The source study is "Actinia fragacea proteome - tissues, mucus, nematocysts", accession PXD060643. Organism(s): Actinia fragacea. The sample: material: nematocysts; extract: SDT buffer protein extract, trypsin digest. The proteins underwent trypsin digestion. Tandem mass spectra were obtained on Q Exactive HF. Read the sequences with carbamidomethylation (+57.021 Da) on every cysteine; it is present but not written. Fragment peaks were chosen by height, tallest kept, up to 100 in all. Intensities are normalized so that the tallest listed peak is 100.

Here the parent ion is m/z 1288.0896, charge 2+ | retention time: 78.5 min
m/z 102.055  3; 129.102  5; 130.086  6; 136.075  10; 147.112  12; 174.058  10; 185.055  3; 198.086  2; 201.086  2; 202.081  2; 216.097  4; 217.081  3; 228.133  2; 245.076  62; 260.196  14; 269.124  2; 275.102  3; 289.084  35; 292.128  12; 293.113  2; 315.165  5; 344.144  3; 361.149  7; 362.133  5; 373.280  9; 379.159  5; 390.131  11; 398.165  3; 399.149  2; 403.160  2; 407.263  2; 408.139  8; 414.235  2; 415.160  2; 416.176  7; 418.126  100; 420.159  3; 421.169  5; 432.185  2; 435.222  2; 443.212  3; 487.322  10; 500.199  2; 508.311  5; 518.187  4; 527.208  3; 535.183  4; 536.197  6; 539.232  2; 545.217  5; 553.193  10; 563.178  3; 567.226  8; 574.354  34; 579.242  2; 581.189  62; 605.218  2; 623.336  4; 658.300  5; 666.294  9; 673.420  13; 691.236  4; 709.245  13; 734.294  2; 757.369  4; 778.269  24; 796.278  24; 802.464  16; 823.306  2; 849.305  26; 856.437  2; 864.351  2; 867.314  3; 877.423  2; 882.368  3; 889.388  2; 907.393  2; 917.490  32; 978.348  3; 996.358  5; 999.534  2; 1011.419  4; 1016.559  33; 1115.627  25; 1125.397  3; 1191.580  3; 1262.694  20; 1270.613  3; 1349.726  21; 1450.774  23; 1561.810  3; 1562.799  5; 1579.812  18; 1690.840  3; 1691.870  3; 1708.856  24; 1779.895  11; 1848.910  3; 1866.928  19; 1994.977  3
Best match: (+42.01)-MDEYQSAEETSFVVDEVSNIIK
Assignment confidence: very high
Also possible: none found
Chemical formula: C111H171N25O43S | Calculated mass: 2574.1683 Da | Explained intensity: 89% | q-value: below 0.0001
Fragment ions:
147.112 → y1
260.196 → y2
373.280 → y3
487.322 → y4
574.354 → y5
673.420 → y6
802.464 → y7
917.490 → y8
1016.559 → y9
1115.627 → y10
1262.694 → y11
1349.726 → y12
1450.774 → y13
1579.812 → y14
1708.856 → y15
1779.895 → y16
1866.928 → y17
1994.977 → y18
174.058 → b1
289.084 → b2
418.126 → b3
581.189 → b4
709.245 → b5
796.278 → b6
867.314 → b7
996.358 → b8
1125.397 → b9
129.102 → y1-H2O
130.086 → y1-NH3
999.534 → y9-NH3
623.336 → y11-NH3²⁺
1561.810 → y14-H2O
1562.799 → y14-NH3
1690.840 → y15-H2O
1848.910 → y17-H2O
563.178 → b4-H2O
691.236 → b5-H2O
778.269 → b6-H2O
849.305 → b7-H2O
978.348 → b8-H2O
390.131 → a3
553.193 → a4
198.086 → int QS-H2O
201.086 → int AE
202.081 → int SN
216.097 → int QS
217.081 → int DE-CO
228.133 → int NI
245.076 → int DE
275.102 → int EY-H2O
292.128 → int YQ
293.113 → int EY
315.165 → int SNI
344.144 → int VDE
361.149 → int YQS-H2O
379.159 → int YQS
403.160 → int EYQ-H2O
408.139 → int DEY
414.235 → int VSNI
416.176 → int QSAE
421.169 → int EYQ
435.222 → int TSFV
443.212 → int VVDE
536.197 → int DEYQ
102.055 → immonium E
136.075 → immonium Y